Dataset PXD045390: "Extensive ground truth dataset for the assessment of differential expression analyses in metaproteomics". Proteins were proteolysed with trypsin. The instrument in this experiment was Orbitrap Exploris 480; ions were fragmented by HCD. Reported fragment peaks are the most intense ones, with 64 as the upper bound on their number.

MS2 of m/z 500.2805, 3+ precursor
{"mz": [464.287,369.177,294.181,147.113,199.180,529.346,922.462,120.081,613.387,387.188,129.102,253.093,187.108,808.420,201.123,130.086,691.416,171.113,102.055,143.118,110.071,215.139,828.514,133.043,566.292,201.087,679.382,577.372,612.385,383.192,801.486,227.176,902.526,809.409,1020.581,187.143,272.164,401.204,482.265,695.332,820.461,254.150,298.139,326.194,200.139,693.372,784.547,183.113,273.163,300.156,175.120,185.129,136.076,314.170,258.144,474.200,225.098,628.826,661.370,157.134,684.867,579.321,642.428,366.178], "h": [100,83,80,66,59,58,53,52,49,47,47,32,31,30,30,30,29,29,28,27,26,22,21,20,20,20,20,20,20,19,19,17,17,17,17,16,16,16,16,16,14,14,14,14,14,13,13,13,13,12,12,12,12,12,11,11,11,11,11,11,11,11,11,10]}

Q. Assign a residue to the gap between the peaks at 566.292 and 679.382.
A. A residue mass of 113.084, that of leucine or isoleucine (L/I), matches the observed gap of 113.090.

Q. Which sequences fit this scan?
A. {"LLDHSLENIGIFK": "99%"}

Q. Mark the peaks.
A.
ion	m/z
y1 +K	147.113
y2 +F	294.181
y4 +GI	464.287
y5 +I	577.372
y6 +N	691.416
y7 +E	820.461
y9 +SL	1020.581
y10^2+ +H	579.321
y12^2+ +LD	693.372
b2 +LL	227.176
b5 +DHS	566.292
b6 +L	679.382
b7 +E	808.420
b8 +N	922.462
y1-H2O	129.102
y1-NH3	130.086
y12-NH3^2+	684.867
b6-H2O	661.370
a2	199.180
internal-IG-CO	143.118
internal-IG	171.113
internal-SL-H2O	183.113
internal-SL	201.123
internal-HS	225.098
internal-DH	253.093
internal-LDH	366.178
imm. E	102.055
imm. H	110.071
imm. F	120.081

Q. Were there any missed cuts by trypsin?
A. None present.